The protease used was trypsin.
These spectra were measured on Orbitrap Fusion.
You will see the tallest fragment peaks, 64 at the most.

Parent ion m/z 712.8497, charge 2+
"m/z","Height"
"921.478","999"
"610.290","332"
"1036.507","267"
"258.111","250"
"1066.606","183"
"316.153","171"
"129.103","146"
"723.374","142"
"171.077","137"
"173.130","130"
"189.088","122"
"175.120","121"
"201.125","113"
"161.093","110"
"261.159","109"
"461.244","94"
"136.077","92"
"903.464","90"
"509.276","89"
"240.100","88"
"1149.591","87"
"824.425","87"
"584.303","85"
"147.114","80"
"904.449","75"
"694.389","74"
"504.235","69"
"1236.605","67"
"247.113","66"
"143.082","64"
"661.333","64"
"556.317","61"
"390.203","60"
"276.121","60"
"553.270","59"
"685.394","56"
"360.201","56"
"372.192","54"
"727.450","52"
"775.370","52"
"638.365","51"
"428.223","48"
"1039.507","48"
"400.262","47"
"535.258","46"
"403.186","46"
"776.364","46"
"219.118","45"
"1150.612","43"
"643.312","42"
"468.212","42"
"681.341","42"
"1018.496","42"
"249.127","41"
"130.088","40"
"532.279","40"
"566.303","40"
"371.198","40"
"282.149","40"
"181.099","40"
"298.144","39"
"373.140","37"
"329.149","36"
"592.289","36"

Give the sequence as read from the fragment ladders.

For precursor m/z 712.8497 and charge 2+: neutral mass 1423.685 Da.

The y ions, taken from the C-terminus, build up from water plus a proton (19.018):
y1 147.114: +128.096 = K
y2 261.159: +114.045 = N
y3 390.203: +129.044 = E
y4 553.270: +163.067 = Y
y5 610.290: +57.020 = G
y6 723.374: +113.084 = L/I
y7 824.425: +101.051 = T
y8 921.478: +97.053 = P
y9 1036.507: +115.029 = D
y10 1149.591: +113.084 = L/I
Delta (MH+ - last y): 275.10 = maybe M(+15.99) + Q; order not shown

The b-ion series, read from the N-terminus, with a start of 1.007 (one proton):
b2 189.088: +188.081 = maybe G + M, or S + T; order not shown
b3 276.121: +87.033 = S
b5 504.235: +228.114 = maybe D + L/I, or E + V; order not shown

Together the steps give (188.081 Da)SLDPTLGYENK, with each open stretch written as its mass. Any L could be I.

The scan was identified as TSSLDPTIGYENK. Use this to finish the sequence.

TS weighs 188.080, for the gap of 188.081.
Whole peptide: calculated 1423.683 Da, measured 1423.685.

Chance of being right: 0.99
Assignments: 921.48 (y8+) | 610.29 (y5+) | 1036.51 (y9+) | 258.11 (b3-H2O+) | 316.15 (internal SLD) | 129.10 (y1-H2O+) | 723.37 (y6+) | 171.08 (b2-H2O+) | 173.13 (internal SL-CO) | 189.09 (b2+) | 201.13 (internal SL) | 161.09 (a2+) | 261.16 (y2+) | 461.24 (y8++) | 136.08 (imm. Y) | 903.46 (y8-H2O+) | 1149.59 (y10+) | 824.43 (y7+) | 147.11 (y1+) | 904.45 (y8-NH3+) | 504.24 (b5+) | 390.20 (y3+) | 276.12 (b3+) | 553.27 (y4+) | 372.19 (y3-H2O+) | 535.26 (y4-H2O+) | 403.19 (internal SSLD) | 1018.50 (y9-H2O+) | 130.09 (y1-NH3+) | 532.28 (internal PTIGY) | 371.20 (b4-H2O+) | 298.14 (internal SLD-H2O)